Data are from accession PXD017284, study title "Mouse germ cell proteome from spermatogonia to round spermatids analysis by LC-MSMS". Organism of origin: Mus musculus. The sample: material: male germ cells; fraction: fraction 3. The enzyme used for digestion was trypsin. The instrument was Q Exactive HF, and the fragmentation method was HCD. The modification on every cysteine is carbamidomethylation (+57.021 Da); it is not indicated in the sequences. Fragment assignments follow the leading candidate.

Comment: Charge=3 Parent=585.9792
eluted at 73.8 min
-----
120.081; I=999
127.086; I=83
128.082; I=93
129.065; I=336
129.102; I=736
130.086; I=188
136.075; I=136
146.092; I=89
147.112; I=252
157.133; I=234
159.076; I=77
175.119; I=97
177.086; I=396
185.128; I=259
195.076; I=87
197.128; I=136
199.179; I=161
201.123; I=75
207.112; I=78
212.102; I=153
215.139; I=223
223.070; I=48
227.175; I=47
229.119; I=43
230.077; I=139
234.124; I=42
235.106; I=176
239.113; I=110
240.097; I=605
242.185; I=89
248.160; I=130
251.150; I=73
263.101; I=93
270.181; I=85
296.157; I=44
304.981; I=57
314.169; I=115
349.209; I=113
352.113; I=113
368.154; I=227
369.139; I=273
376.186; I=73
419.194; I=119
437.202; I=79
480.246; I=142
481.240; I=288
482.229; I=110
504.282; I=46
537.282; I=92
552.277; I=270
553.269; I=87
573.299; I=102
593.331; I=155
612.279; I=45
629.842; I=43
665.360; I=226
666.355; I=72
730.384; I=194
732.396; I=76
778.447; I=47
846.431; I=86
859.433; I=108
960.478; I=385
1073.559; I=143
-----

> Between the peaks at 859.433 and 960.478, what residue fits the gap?
gap=101.045; residue=threonine (T); residue mass=101.048

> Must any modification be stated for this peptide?
Negative.

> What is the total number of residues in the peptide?
15 amino acid residues.

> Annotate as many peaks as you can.
147.11 y1; 248.16 y2; 349.21 y3; 480.25 y4; 593.33 y5; 730.38 y6; 859.43 y7; 960.48 y8; 1073.56 y9; 537.28 y9 2+; 129.10 y1-H2O; 130.09 y1-NH3; 239.11 b2-H2O; 240.10 b2-NH3; 368.15 b3-H2O; 369.14 b3-NH3; 481.24 b4-H2O; 482.23 b4-NH3; 552.28 b5-H2O; 665.36 b6-H2O; 778.45 b7-H2O; 573.30 b10-H2O 2+; 629.84 b11-H2O 2+; 157.13 internal IA-CO; 185.13 internal IA; 197.13 internal IT-H2O; 199.18 internal LI-CO; 215.14 internal IT; 227.18 internal LI; 251.15 internal HL; 296.16 internal EIA-H2O; 314.17 internal EIA

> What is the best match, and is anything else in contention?
#1 QQEIALITEHLMTTK, 0.99

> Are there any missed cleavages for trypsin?
Missed sites: 0.

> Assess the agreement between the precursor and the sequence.
Calculated m/z 585.9818 implies an error of -4.5 ppm.

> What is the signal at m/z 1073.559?
That peak, m/z 1073.559, is y9: the last 9 residues (ITEHLMTTK), charge 1+.